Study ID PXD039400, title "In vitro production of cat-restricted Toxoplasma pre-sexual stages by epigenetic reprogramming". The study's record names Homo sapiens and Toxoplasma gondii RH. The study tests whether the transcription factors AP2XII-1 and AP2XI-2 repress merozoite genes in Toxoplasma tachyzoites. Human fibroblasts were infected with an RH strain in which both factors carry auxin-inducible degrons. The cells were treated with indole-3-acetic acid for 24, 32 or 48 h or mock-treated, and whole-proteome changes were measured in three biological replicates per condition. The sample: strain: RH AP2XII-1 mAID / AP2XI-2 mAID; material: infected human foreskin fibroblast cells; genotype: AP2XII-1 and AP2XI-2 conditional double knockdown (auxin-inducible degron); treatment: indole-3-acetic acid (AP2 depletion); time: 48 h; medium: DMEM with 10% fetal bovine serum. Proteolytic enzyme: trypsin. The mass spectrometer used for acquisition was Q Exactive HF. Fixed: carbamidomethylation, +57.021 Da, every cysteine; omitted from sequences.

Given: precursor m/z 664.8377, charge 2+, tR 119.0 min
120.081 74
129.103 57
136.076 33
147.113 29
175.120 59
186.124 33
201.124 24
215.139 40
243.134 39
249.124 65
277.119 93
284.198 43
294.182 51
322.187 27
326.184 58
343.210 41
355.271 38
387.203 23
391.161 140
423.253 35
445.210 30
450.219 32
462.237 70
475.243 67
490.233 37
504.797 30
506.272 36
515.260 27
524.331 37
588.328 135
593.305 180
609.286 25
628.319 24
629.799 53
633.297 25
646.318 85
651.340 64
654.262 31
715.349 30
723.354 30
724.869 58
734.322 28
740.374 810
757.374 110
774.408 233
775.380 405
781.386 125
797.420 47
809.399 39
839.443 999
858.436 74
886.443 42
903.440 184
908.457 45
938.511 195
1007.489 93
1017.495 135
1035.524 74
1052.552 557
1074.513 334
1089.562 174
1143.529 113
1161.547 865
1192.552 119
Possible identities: {"FENVVFSYPAR": "99%"}
Mods: none
Chemical formula: C63H89N15O17
Theoretical neutral mass: 1327.6561 Da
Precursor mass error: +3.6 ppm
Matched intensity: 45%
Cleavages seen: 8 of 10
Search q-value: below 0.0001
Protein match: ABC transporter transmembrane region domain-containing protein (BN1205_092500, A0A0F7UZ95)
Protein positions: 447-457
Organism: Toxoplasma gondii
Observed mass: 1327.661 Da
Matched peaks:
  120.08 immonium F
  136.08 immonium Y
  175.12 y1
  249.12 a2
  277.12 b2
  326.18 y3-NH3
  343.21 y3
  391.16 b3
  462.24 a4
  490.23 b4
  506.27 y4
  593.31 y5
  723.35 y6-NH3
  740.37 y6
  839.44 y7
  938.51 y8
  1035.52 y9-NH3
  1052.55 y9